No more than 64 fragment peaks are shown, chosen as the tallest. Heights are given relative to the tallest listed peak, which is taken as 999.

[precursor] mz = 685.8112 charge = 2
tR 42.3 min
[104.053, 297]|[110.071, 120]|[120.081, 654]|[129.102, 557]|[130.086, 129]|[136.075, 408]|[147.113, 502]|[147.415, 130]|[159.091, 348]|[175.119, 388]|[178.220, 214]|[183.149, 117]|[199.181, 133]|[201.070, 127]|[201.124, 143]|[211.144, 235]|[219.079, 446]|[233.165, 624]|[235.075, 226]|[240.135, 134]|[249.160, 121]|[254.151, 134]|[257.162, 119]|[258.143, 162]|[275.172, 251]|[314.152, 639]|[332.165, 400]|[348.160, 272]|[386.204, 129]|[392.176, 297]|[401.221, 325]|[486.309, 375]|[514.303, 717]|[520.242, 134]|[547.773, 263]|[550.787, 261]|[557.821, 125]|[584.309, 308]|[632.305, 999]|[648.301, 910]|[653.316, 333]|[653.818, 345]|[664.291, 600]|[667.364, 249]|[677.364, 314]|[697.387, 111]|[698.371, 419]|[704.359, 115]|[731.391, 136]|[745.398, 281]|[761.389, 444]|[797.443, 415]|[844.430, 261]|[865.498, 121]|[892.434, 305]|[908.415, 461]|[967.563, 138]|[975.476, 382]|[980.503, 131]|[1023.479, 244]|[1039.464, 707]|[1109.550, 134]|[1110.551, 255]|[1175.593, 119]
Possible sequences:
1) MSIMM(ox)LPM(ox)EQK (0.65)
2) MSIM(ox)MLPM(ox)EQK (0.20)
3) MSIM(ox)M(ox)LPMEQK (0.10)
Peak assignments under the best match: 104.053 immonium M; 129.102 y1-H2O; 130.086 y1-NH3; 147.113 y1; 201.070 b2-H2O; 219.079 b2; 257.162 y2-H2O; 258.143 y2-NH3; 275.172 y2; 314.152 b3-H2O; 332.165 b3; 386.204 y3-H2O; 520.242 y8(2+); 584.309 y5-CH4SO; 648.301 y5; 653.818 p-CH4SO(2+); 697.387 y6-CH4SO; 761.389 y6; 844.430 y7-CH4SO; 908.415 y7; 975.476 y8-CH4SO; 1039.464 y8; 1175.593 y10-CH4SO

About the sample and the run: The sample: run type: standard; material: synthetic tryptic peptide pool. Run on Orbitrap Fusion ETD, fragmented with HCD. Origin: chemical peptide synthesis.